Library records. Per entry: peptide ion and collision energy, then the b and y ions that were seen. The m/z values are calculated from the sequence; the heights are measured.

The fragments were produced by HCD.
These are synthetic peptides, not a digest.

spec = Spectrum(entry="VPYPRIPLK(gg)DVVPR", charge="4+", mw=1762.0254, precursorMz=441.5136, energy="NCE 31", mz_values=[175.119, 197.128, 272.172, 360.192, 371.240, 414.240, 431.915, 457.245, 468.621, 470.309, 519.309, 522.975, 530.312, 555.326, 585.336, 589.856, 647.369, 653.901, 696.904, 702.428, 783.959, 827.473, 936.567], intensity_values=[800, 400, 3501, 100, 2100, 200, 200, 100, 100, 1700, 200, 100, 200, 500, 1899, 200, 400, 100, 200, 10000, 1600, 200, 100], annotation=["y1", "b2", "y2", "b3", "y3", "y6 2+", "b10 3+", "b4", "y11 3+", "y4", "y8 2+", "y12 3+", "b13 3+", "y13 3+", "y5", "b9 2+", "b10 2+", "y10 2+", "b11 2+", "y11 2+", "y12 2+", "y6", "b8"])

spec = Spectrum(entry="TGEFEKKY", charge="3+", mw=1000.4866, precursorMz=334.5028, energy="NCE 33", mz_values=[159.076, 182.081, 288.119, 310.176, 357.695, 438.271, 450.727, 567.314, 714.382], intensity_values=[10000, 3799, 300, 7402, 2900, 3701, 900, 2100, 2200], annotation=["b2", "y1", "b3", "y2", "y5 2+", "y3", "y7 2+", "y4", "y5"])

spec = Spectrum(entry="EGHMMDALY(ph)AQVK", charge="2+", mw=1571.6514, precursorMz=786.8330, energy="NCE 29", mz_values=[147.113, 246.181, 324.130, 374.240, 445.277, 455.171, 564.698, 586.211, 600.217, 688.307, 693.801, 701.238, 722.312, 772.275, 801.391, 872.428, 885.359, 987.455, 1118.495, 1128.389, 1199.426, 1249.536, 1327.485, 1426.553], intensity_values=[2100, 2100, 10000, 900, 1700, 3701, 1500, 2000, 600, 2500, 5601, 1700, 1400, 1400, 2200, 4399, 1801, 5698, 7402, 1000, 1000, 4399, 900, 300], annotation=["y1", "y2", "b3", "y3", "y4", "b4", "b9 2+", "b5", "b10 2+", "y5", "y11 2+", "b6", "y12 2+", "b7", "y6", "y7", "b8", "y8", "y9", "b9", "b10", "y10", "b11", "b12"])

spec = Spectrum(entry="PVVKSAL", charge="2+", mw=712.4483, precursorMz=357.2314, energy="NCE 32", mz_values=[132.102, 197.128, 203.139, 256.166, 290.171, 291.684, 296.197, 418.266, 511.324, 517.334, 582.361, 616.403], intensity_values=[5400, 7300, 1200, 900, 1000, 1000, 2000, 10000, 800, 6299, 400, 3101], annotation=["y1", "b2", "y2", "b5 2+", "y3", "b6 2+", "b3", "y4", "b5", "y5", "b6", "y6"])

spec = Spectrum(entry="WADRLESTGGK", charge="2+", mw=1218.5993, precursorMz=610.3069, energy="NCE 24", mz_values=[147.113, 204.134, 258.124, 261.156, 362.203, 373.151, 424.235, 449.235, 481.749, 517.267, 529.252, 578.278, 642.336, 691.362, 771.378, 847.463, 858.410, 959.458, 962.490, 1016.480, 1033.527, 1073.501], intensity_values=[7598, 3899, 1899, 6001, 2500, 1100, 8901, 8501, 3201, 3000, 1500, 3101, 2200, 1899, 10000, 2900, 2900, 4600, 2300, 6201, 2100, 9702], annotation=["y1", "y2", "b2", "y3", "y4", "b3", "y8 2+", "y5", "y9 2+", "y10 2+", "b4", "y6", "b5", "y7", "b6", "y8", "b7", "b8", "y9", "b9", "y10", "b10"])

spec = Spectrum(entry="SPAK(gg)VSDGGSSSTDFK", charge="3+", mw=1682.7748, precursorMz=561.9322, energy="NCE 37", mz_values=[147.113, 185.092, 256.129, 294.181, 299.171, 409.208, 498.267, 510.256, 544.254, 597.288, 684.320, 771.352, 828.373, 885.395, 913.437, 1000.422, 1087.454, 1186.522], intensity_values=[4600, 3799, 2000, 10000, 600, 2100, 2400, 2200, 400, 5601, 5801, 2500, 2400, 3899, 500, 1600, 2100, 600], annotation=["y1", "b2", "b3", "y2", "b5 2+", "y3", "b4", "y4", "b11 2+", "y5", "y6", "y7", "y8", "y9", "b9", "y10", "y11", "y12"])

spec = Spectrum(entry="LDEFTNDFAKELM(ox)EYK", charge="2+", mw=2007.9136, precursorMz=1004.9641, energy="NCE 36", mz_values=[147.113, 229.118, 310.176, 358.161, 439.219, 586.254, 591.277, 606.277, 699.338, 828.381, 956.476, 1027.513, 1174.581, 1289.608, 1403.651, 1423.674, 1504.699], intensity_values=[3000, 10000, 4600, 7202, 600, 1200, 400, 400, 1801, 1899, 1400, 500, 700, 500, 400, 400, 400], annotation=["y1", "b2", "y2", "b3", "y3", "y4", "b10 2+", "b5", "y5", "y6", "y7", "y8", "y9", "y10", "y11", "b12", "y12"])

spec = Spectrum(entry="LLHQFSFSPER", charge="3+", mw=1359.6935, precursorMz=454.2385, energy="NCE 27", mz_values=[175.119, 201.111, 227.175, 244.627, 304.162, 318.161, 320.184, 363.700, 364.234, 401.214, 437.235, 480.751, 488.246, 492.293, 567.770, 624.312, 635.315, 639.361, 722.347, 726.393, 869.415, 873.462, 997.474], intensity_values=[1600, 2700, 200, 1200, 800, 100, 100, 700, 800, 10000, 100, 300, 7500, 900, 500, 300, 3799, 900, 800, 1700, 200, 500, 200], annotation=["y1", "y3 2+", "b2", "y4 2+", "y2", "y5 2+", "b5 2+", "b6 2+", "b3", "y3", "b7 2+", "b8 2+", "y4", "b4", "y9 2+", "y10 2+", "y5", "b5", "y6", "b6", "y7", "b7", "y8"])